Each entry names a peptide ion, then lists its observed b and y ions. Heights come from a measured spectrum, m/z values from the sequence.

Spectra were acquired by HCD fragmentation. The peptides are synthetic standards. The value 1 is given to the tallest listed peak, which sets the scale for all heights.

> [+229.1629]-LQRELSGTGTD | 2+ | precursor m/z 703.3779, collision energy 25
BEGIN PEAKS
134.045, 0.01 "y1"
235.092, 0.09 "y2"
292.114, 0.06 "y3"
343.254, 0.16 "b1"
393.162, 0.04 "y4"
435.274, 0.12 "b5^2+"
450.183, 0.07 "y5"
471.313, 0.04 "b2"
478.790, 0.13 "b6^2+"
507.301, 0.05 "b7^2+"
537.215, 0.06 "y6"
557.825, 0.26 "b8^2+"
586.335, 0.17 "b9^2+"
636.859, 1.00 "b10^2+"
650.299, 0.04 "y7"
756.457, 0.05 "b4"
869.541, 0.04 "b5"
935.443, 0.02 "y9"
956.573, 0.02 "b6"
1013.594, 0.03 "b7"
1063.501, 0.05 "y10"
END PEAKS

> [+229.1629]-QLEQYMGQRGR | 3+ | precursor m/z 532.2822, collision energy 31
BEGIN PEAKS
175.119, 0.21 "y1"
232.140, 0.12 "y2"
352.685, 0.10 "y6^2+"
358.229, 0.22 "b1"
434.216, 0.08 "y7^2+"
471.313, 0.40 "b2"
498.246, 0.57 "y8^2+"
516.300, 0.09 "y4"
562.767, 0.10 "y9^2+"
573.322, 0.11 "y5"
600.355, 0.94 "b3"
619.309, 0.35 "y10^2+"
682.353, 0.18 "b9^2+"
704.362, 0.18 "y6"
710.864, 0.46 "b10^2+"
728.414, 1.00 "b4"
891.477, 0.51 "b5"
END PEAKS

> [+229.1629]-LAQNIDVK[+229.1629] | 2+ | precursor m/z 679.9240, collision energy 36
BEGIN PEAKS
343.254, 0.48 "b1"
376.276, 0.40 "y1"
414.291, 0.29 "b2"
475.344, 1.00 "y2"
542.350, 0.24 "b3"
590.371, 0.31 "y3"
656.393, 0.30 "b4"
703.455, 0.14 "y4"
769.477, 0.19 "b5"
817.498, 0.22 "y5"
884.504, 0.76 "b6"
945.557, 0.16 "y6"
983.572, 0.16 "b7"
1016.594, 0.40 "y7"
END PEAKS

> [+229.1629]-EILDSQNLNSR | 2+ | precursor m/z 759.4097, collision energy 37
BEGIN PEAKS
175.119, 0.51 "y1"
262.151, 0.07 "y2"
359.213, 0.58 "b1"
376.194, 0.05 "y3"
472.297, 0.30 "b2"
489.278, 0.05 "y4"
585.381, 0.21 "b3"
700.408, 0.67 "b4"
731.379, 0.05 "y6"
787.440, 0.22 "b5"
818.411, 1.00 "y7"
915.498, 0.23 "b6"
933.438, 0.25 "y8"
1029.541, 0.28 "b7"
1046.522, 0.26 "y9"
1142.625, 0.08 "b8"
1159.607, 0.33 "y10"
1256.668, 0.05 "b9"
1343.700, 0.19 "b10"
END PEAKS

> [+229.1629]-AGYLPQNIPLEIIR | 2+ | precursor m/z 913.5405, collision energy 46
BEGIN PEAKS
175.119, 0.44 "y1"
288.203, 0.08 "y2"
301.207, 0.35 "b1"
358.229, 0.85 "b2"
401.287, 0.17 "y3"
521.292, 1.00 "b3"
530.330, 0.04 "y4"
548.330, 0.01 "y9^2+"
634.376, 0.69 "b4"
643.414, 0.02 "y5"
731.429, 0.01 "b5"
740.466, 0.21 "y6"
853.551, 0.04 "y7"
859.488, 0.08 "b6"
967.594, 0.04 "y8"
973.530, 0.11 "b7"
1086.615, 0.01 "b8"
1095.652, 0.02 "y9"
1192.705, 0.12 "y10"
1305.789, 0.01 "y11"
END PEAKS

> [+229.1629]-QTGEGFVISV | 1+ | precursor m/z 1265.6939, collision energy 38
BEGIN PEAKS
205.118, 0.02 "y2"
358.229, 0.77 "b1"
459.276, 0.31 "b2"
516.298, 0.24 "b3"
645.341, 0.54 "b4"
702.362, 0.79 "b5"
849.430, 1.00 "b6"
948.499, 0.38 "b7"
1061.583, 0.09 "b8"
1148.615, 0.02 "b9"
END PEAKS

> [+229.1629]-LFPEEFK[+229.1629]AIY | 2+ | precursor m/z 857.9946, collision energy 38
BEGIN PEAKS
343.254, 1.00 "b1"
490.323, 0.72 "b2"
675.397, 0.41 "b7^2+"
686.871, 0.03 "y9^2+"
710.916, 0.38 "b8^2+"
716.418, 0.08 "b4"
723.460, 0.13 "y4"
767.458, 0.21 "b9^2+"
845.461, 0.12 "b5"
870.529, 0.13 "y5"
992.529, 0.05 "b6"
999.571, 0.09 "y6"
1225.667, 0.44 "y8"
1372.735, 0.15 "y9"
END PEAKS

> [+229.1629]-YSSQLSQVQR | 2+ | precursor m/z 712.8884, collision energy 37
BEGIN PEAKS
175.119, 1.00 "y1"
303.178, 0.13 "y2"
393.234, 0.48 "b1"
402.246, 0.09 "y3"
480.266, 0.26 "b2"
530.305, 0.09 "y4"
567.298, 0.17 "b3"
617.337, 0.17 "y5"
695.356, 1.00 "b4"
730.421, 0.17 "y6"
808.440, 0.48 "b5"
858.479, 0.13 "y7"
895.472, 0.43 "b6"
945.511, 0.26 "y8"
1023.531, 0.48 "b7"
1032.543, 0.83 "y9"
1122.599, 0.22 "b8"
1250.658, 0.26 "b9"
END PEAKS

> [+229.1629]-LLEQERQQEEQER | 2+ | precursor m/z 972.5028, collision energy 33
BEGIN PEAKS
175.119, 1.00 "y1"
304.162, 0.05 "y2"
343.254, 0.36 "b1"
432.220, 0.44 "y3"
456.338, 0.18 "b2"
551.765, 0.07 "y8^2+"
561.263, 0.34 "y4"
585.381, 0.30 "b3"
680.316, 0.23 "y10^2+"
690.305, 0.05 "y5"
692.375, 0.04 "b9^2+"
713.440, 0.10 "b4"
744.837, 0.05 "y11^2+"
756.896, 0.08 "b10^2+"
801.379, 0.06 "y12^2+"
818.364, 0.06 "y6"
820.926, 0.08 "b11^2+"
842.482, 0.25 "b5"
885.447, 0.35 "b12^2+"
946.422, 0.16 "y7"
998.583, 0.10 "b6"
1102.524, 0.09 "y8"
1126.642, 0.06 "b7"
1359.625, 0.04 "y10"
1383.743, 0.11 "b9"
1769.887, 0.06 "b12"
END PEAKS